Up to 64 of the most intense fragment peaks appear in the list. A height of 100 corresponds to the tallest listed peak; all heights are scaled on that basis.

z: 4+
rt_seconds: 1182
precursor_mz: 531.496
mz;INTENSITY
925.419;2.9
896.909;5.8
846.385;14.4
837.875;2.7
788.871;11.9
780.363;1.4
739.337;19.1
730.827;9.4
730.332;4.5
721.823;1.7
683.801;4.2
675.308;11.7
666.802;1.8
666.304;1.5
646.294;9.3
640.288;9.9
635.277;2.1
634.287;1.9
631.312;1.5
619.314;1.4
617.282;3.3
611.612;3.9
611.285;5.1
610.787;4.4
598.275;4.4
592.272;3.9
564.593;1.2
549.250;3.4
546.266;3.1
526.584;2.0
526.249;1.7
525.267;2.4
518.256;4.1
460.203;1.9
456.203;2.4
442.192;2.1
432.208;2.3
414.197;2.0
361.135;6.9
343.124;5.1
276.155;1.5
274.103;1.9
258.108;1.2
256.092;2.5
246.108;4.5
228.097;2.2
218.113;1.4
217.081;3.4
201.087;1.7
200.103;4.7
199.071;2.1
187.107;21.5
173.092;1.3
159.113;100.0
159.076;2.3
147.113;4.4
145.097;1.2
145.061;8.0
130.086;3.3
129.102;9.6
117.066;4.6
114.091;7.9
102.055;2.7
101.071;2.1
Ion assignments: y(1) at 147.113 | y(2) at 276.155 | y(5) at 518.256 | y(9)(2+) at 546.266 | y(10)(2+) at 610.787 | y(11)(2+) at 675.308 | y(12)(2+) at 739.337 | y(13)(2+) at 788.871 | y(13)(3+) at 526.249 | y(14)(2+) at 846.385 | y(14)(3+) at 564.593 | y(15)(2+) at 896.909 | y(15)(3+) at 598.275 | y(16)(2+) at 925.419 | y(16)(3+) at 617.282 | b(2) at 187.107 | b(5) at 432.208 | y(1)-H2O at 129.102 | y(1)-NH3 at 130.086 | y(11)-H2O(2+) at 666.304 | y(12)-H2O(2+) at 730.332 | y(12)-NH3(2+) at 730.827 | y(13)-NH3(2+) at 780.363 | y(14)-NH3(2+) at 837.875 | b(5)-H2O at 414.197 | a(2) at 159.113 | internal SG-CO at 117.066 | internal SG at 145.061 | internal GT at 159.076 | internal TD-H2O at 199.071 | internal TD at 217.081 | internal SGT-H2O at 228.097 | internal SGT at 246.108 | internal GTD-H2O at 256.092 | internal QE at 258.108 | internal GTD at 274.103 | internal SGTD at 361.135 | imm. Q at 101.071 | imm. E at 102.055 | y(13)(3+) 13C at 526.584 | y(10)(2+) 13C at 611.285 | y(11)-H2O(2+) 13C at 666.802
Proposed peptide: SVSGTDVQEEC[Carbamidomethyl]REKGGQEK
Assignment confidence: secure
Cleavages seen: 12 of 18
Protein: Nuclear autoantigenic sperm protein (NASP, P49321)
Residues: 244-262
Protein's organism: Homo sapiens
Measured neutral mass: 2121.955 Da
Order not fixed by the main ion series: S1-V2, C11-K14, G15-Q17

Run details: Material from Homo sapiens was analysed. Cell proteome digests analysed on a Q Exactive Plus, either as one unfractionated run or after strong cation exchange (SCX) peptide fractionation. The sample: method: strong cation exchange fractionation; extract: strong cation exchange peptide fraction; fraction: SCX fraction 4. The proteins underwent trypsin digestion. MS2 fragmentation method: HCD.